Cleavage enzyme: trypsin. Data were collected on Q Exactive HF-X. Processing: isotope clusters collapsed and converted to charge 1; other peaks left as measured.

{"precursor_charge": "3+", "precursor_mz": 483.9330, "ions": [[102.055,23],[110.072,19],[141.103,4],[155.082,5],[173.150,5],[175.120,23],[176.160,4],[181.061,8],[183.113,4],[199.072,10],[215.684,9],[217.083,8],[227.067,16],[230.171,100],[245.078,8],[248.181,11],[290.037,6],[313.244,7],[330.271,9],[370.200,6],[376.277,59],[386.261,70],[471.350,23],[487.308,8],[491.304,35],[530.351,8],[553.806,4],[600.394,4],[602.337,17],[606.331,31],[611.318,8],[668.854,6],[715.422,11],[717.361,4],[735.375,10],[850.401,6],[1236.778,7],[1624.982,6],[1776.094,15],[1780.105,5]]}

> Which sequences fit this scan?
IK(tmt)EDEDDK(tmt)
How sure: 0.99

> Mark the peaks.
[(102.055, "immonium E"), (230.171, "tag ion"), (376.277, "y1+"), (471.350, "b2+"), (491.304, "y2+"), (600.394, "b3+"), (602.337, "int K(tmt)ED"), (606.331, "y3+"), (668.854, "y7++"), (715.422, "b4+"), (717.361, "y4-H2O+"), (735.375, "y4+"), (850.401, "y5+")]

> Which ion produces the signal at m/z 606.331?
m/z 606.331 corresponds to y3+, i.e. the last 3 residues (DDK), charge 1+.

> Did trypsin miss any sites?
The missed-cleavage count is 1, with no cut after K2.